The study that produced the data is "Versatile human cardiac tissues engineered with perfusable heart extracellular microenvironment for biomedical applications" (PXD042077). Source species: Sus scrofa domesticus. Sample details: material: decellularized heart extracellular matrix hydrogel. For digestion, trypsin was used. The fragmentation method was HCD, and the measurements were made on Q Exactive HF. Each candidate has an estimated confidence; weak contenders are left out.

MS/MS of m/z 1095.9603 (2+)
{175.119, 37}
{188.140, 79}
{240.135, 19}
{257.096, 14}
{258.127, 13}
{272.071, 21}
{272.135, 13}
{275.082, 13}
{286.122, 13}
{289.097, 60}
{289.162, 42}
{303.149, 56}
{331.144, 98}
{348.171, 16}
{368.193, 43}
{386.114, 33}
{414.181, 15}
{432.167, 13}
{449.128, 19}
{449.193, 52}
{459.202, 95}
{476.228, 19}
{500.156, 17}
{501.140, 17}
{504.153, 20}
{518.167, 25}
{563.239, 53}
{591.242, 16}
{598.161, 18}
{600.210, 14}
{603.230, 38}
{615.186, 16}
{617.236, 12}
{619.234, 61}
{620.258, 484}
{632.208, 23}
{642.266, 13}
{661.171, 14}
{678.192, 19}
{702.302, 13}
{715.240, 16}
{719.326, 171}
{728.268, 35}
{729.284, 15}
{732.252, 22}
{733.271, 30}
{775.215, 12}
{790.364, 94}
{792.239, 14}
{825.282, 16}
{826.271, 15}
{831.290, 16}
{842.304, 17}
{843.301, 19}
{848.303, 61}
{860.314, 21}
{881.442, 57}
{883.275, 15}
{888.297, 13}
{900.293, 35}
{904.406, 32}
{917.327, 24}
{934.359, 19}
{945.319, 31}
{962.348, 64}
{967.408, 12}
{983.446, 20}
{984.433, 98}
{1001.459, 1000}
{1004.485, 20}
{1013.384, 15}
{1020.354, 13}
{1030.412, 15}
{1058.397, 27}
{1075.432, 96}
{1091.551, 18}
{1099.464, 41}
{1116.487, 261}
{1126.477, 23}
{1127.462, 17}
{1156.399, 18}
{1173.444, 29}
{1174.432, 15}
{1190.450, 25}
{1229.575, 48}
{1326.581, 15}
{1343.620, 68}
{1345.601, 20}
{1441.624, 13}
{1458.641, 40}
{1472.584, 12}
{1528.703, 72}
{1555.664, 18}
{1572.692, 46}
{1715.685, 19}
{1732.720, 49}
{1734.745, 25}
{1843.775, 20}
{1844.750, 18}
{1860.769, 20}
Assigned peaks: 175.119 (y1 +R) | 289.162 (y2 +N) | 449.193 (y3 +C[Carbamidomethyl]) | 563.239 (y4 +N) | 620.258 (y5 +G) | 719.326 (y6 +V) | 790.364 (y7 +A) | 904.406 (y8 +N) | 1001.459 (y9 +P) | 1116.487 (y10 +D) | 1229.575 (y11 +I) | 1343.620 (y12 +N) | 1458.641 (y13 +D) | 1572.692 (y14 +N) | 1732.720 (y15 +C[Carbamidomethyl]) | 1860.769 (y16 +Q) | 331.144 (b2 +[Carbamidomethyl]-LC[Carbamidomethyl]) | 459.202 (b3 +Q) | 619.234 (b4 +C[Carbamidomethyl]) | 733.271 (b5 +N) | 848.303 (b6 +D) | 962.348 (b7 +N) | 1075.432 (b8 +I) | 1190.450 (b9 +D) | 1472.584 (b12 +PNA) | 272.135 (y2-NH3) | 432.167 (y3-NH3) | 603.230 (y5-NH3) | 702.302 (y6-NH3) | 984.433 (y9-NH3) | 1099.464 (y10-NH3) | 1326.581 (y12-NH3) | 1441.624 (y13-NH3) | 1555.664 (y14-NH3) | 1715.685 (y15-NH3) | 945.319 (b7-NH3) | 1058.397 (b8-NH3) | 303.149 (a2) | 591.242 (a4) | 275.082 (int C[Carbamidomethyl]N) | 289.097 (int C[Carbamidomethyl]Q) | 449.128 (int C[Carbamidomethyl]QC[Carbamidomethyl]) | 504.153 (int C[Carbamidomethyl]NDN) | 518.167 (int QC[Carbamidomethyl]ND)
Peptide: [Carbamidomethyl]-LC[Carbamidomethyl]QC[Carbamidomethyl]NDNIDPNAVGNC[Carbamidomethyl]NR (0.80)
Neutral mass: 2189.906 Da